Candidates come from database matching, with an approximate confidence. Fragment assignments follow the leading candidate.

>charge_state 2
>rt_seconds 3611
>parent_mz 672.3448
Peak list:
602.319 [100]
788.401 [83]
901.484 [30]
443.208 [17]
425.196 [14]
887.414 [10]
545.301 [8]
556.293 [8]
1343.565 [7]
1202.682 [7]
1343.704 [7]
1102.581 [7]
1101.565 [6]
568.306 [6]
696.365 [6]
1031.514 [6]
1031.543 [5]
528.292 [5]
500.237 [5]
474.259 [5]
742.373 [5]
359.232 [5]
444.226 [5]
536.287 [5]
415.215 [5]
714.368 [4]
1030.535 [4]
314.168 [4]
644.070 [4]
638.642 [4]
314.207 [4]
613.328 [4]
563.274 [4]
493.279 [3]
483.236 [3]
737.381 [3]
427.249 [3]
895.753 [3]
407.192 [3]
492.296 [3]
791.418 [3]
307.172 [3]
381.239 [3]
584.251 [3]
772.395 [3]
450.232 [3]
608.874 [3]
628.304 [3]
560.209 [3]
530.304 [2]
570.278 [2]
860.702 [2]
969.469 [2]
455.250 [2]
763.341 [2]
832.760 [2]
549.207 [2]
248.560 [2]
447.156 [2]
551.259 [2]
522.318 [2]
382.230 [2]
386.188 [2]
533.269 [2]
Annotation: 474.26 [y4], 545.30 [y5 +A], 602.32 [y6 +G], 788.40 [y7 +W], 901.48 [y8 +L], 1030.54 [y9 +E], 1101.57 [y10 +A], 314.17 [b3 +ELA], 443.21 [b4 +E], 556.29 [b5 +L], 742.37 [b6 +W], 386.19 [y7-NH3²⁺], 425.20 [b4-H2O], 415.22 [a4], 427.25 [int(LAEL)], 1031.54 [y9 iso1]
Proposed sequence: ELAELWGADAIR, probability 99%
Precursor mass error: -9.7 ppm
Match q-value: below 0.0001
Measured neutral mass: 1342.675 Da
Order taken from the database: E1-L2, D9-R12

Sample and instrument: Digestion was done with trypsin.